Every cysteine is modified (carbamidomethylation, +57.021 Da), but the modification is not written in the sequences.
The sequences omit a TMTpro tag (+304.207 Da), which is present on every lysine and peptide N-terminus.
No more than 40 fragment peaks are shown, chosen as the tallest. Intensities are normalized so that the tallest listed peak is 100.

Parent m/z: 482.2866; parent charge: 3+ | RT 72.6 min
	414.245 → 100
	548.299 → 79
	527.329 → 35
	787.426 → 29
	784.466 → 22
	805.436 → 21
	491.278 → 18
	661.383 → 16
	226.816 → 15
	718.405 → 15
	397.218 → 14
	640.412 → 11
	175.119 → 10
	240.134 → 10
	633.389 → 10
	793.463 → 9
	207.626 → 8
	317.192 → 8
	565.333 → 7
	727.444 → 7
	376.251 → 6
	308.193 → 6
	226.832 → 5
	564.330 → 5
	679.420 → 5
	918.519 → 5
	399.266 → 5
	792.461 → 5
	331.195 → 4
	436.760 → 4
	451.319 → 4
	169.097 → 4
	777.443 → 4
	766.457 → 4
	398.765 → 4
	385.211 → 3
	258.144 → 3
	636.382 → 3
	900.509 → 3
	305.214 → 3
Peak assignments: 175.12 (y1), 317.19 (y3), 414.25 (y4), 207.63 (y4++), 527.33 (y5), 640.41 (y6), 727.44 (y7), 784.47 (y8), 376.25 (b1), 491.28 (b2), 548.30 (b3), 661.38 (b4), 718.41 (b5), 805.44 (b6), 918.52 (b7), 397.22 (y4-NH3), 766.46 (y8-H2O), 787.43 (b6-H2O), 900.51 (b7-H2O), 633.39 (a4), 777.44 (a6), 169.10 (internal-PA), 240.13 (internal-PAA), 258.14 (internal-IGS), 305.21 (tag ion)
Ranking:
- ADGIGSLLPAAR (prob. 99%)
Calculated mass: 1443.8370 Da | Precursor mass error: +0.7 ppm | Bond coverage: 10 of 11 | Precursor neutral mass: 1443.838 Da

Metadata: The sample was digested using trypsin. The peptides were measured on Orbitrap Fusion Lumos.